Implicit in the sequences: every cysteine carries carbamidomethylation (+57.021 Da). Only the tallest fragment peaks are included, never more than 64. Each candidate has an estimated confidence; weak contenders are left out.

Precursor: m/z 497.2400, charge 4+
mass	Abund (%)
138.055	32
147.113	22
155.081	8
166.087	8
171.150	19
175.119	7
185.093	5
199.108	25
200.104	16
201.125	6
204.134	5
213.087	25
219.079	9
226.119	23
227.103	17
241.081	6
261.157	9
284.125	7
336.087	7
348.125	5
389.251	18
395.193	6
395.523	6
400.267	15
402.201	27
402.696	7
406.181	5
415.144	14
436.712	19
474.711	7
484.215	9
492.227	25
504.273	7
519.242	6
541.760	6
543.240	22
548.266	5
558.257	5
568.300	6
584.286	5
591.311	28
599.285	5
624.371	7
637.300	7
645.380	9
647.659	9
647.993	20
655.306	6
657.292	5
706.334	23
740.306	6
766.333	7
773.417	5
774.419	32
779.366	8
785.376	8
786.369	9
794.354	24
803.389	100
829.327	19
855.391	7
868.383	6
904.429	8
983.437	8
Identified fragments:
y1	147.113
internal-PD-CO	185.093
a2	199.108
internal-AQ	200.104
internal-VT	201.125
internal-PD	213.087
b2	227.103
y2	261.157
b3	284.125
y3	389.251
y7++	402.201
internal-PDSD	415.144
b9++	492.227
y4	504.273
b10++	541.760
internal-PDSDK	543.240
y5	591.311
b6-H2O	637.300
b6	655.306
y6	706.334
b7-H2O	766.333
y7-H2O	785.376
y7-NH3	786.369
y7	803.389
b8	855.391
y8	904.429
b9	983.437
Proposed sequence: PEGNKEEAQVTPDSDKNK [confident, 99%]
Chemical formula: C81H132N24O34
Precursor mass error: -1.4 ppm
Matched intensity: 55%
Protein: Filamin-B (FLNB, O75369)
Organism: Homo sapiens
Measured neutral mass: 1984.931 Da
Residues the ladder does not order: P1-E2, N4-E6, E7-A8

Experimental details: Organism(s): Homo sapiens. The sample: strain: OVISE; material: cultured cells; genotype: ARID1A mutant with tet-inducible wild-type ARID1A; treatment: doxycycline (ARID1A induction); dose: 1 µg/ml; time: 96 h; medium: RPMI 1640 with 10% fetal calf serum. How were the ions fragmented? By HCD.